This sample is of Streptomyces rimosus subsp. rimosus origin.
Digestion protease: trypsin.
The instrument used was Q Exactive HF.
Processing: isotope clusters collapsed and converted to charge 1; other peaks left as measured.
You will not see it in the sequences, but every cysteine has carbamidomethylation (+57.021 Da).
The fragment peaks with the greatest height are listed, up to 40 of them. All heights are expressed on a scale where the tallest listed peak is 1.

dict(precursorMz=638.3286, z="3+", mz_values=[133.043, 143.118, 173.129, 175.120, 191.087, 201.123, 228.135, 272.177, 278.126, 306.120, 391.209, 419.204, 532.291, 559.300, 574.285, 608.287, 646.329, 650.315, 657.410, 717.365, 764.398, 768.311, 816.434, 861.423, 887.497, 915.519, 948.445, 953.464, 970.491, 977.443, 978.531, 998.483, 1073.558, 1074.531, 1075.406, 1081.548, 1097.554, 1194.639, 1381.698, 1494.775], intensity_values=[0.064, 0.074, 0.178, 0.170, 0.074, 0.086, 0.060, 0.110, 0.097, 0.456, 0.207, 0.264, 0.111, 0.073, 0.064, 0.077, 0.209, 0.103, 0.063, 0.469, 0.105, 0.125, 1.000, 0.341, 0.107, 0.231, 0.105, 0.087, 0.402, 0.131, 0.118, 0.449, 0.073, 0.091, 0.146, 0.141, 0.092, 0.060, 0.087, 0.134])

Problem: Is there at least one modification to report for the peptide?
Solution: Yes, the peptide carries cyclisation to pyroglutamate on the N-terminus.

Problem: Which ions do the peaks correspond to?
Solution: y_9 816.434, y_8 717.365, b_3 306.120, b_9 998.483, a_9 970.491, b_8 861.423, b_4 419.204, y_7 646.329, a_4 391.209, y_1 175.120, y_15 1494.775, b_5 532.291, a_3 278.126, b_10 1097.554, y_14 1381.698, y_6 559.300

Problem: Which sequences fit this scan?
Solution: (pyro)-QGHILTNNHVVASAAQGGR
Assignment confidence: secure, 99%
Runners-up: none

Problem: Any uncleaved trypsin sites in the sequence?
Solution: None.